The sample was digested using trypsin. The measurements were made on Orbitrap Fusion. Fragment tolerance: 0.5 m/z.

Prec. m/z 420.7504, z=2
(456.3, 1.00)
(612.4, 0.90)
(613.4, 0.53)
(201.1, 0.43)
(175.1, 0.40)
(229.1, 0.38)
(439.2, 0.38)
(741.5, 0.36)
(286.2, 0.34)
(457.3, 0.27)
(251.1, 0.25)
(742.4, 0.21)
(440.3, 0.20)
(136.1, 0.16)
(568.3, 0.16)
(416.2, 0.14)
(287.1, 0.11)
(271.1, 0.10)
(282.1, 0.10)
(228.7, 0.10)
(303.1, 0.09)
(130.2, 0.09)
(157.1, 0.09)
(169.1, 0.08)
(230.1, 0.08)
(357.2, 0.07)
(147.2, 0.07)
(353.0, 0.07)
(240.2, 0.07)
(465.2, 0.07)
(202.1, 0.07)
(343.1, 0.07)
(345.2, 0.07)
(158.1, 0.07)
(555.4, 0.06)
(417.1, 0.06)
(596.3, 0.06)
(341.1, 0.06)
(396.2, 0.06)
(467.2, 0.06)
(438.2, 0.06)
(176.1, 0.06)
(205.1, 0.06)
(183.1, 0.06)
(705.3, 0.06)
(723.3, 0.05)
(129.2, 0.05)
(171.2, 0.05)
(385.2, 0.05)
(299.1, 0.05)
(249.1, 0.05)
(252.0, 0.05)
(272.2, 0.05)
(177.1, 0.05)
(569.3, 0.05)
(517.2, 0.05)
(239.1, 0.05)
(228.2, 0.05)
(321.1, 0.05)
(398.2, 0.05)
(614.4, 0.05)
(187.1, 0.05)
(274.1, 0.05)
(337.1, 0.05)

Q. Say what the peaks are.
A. y1-H2O at 157.1 | y1 at 175.1 | a2 at 201.1 | y4 2+ at 228.7 | b2 at 229.1 | y2-NH3 at 271.1 | b3 at 286.2 | a4 at 357.2 | b4 at 385.2 | y4 at 456.3 | y4 13C at 457.3 | y5 at 555.4 | y6 at 612.4 | y7-H2O at 723.3 | y7 at 741.5 | y7 13C at 742.4

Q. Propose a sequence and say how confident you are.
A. VEGVPALR 99%